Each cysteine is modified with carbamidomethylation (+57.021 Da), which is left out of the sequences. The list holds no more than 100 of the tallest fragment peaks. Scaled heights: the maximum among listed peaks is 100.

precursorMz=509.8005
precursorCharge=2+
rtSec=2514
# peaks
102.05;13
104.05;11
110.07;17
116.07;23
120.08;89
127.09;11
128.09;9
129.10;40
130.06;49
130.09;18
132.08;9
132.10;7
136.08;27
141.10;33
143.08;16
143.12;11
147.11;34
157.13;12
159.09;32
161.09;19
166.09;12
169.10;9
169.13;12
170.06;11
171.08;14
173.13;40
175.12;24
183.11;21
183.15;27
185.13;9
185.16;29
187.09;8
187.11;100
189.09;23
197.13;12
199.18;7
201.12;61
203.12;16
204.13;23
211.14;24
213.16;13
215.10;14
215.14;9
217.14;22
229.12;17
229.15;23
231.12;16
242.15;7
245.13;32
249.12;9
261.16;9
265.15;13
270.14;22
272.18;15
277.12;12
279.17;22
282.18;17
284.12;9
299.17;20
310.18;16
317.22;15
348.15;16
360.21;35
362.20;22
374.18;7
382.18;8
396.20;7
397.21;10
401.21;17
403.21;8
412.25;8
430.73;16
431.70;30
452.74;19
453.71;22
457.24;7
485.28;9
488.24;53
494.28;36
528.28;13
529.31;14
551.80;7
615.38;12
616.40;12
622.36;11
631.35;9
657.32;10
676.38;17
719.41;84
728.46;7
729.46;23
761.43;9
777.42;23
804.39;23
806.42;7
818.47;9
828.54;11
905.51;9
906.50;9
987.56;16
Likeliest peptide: LSVPLFTGGK
Confidence: secure
Formula: C48H79N11O13
Precursor mass error: +0.6 ppm
Matched intensity: 32%
Bond coverage: 8 of 9
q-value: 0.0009
Stretches of unproven order: L5-F6
Ion assignments:
  120.08 immonium F
  129.10 y1-H2O
  130.09 y1-NH3
  147.11 y1
  173.13 a2
  183.11 b2-H2O
  187.11 y2-NH3
  201.12 b2
  204.13 y2
  261.16 y3
  282.18 b3-H2O
  360.21 y7++
  362.20 y4
  622.36 y6
  719.41 y7
  818.47 y8
  905.51 y9

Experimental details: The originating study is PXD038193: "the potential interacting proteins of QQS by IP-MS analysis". Source organism: Arabidopsis thaliana. Sample conditions: material: anthers; time: flower stage 12-15; genotype: QQS overexpression (35S:QQS-Flag); extract: anti-FLAG immunoprecipitation. The digestion used trypsin. Mass spectrometer LTQ, fragmentation HCD.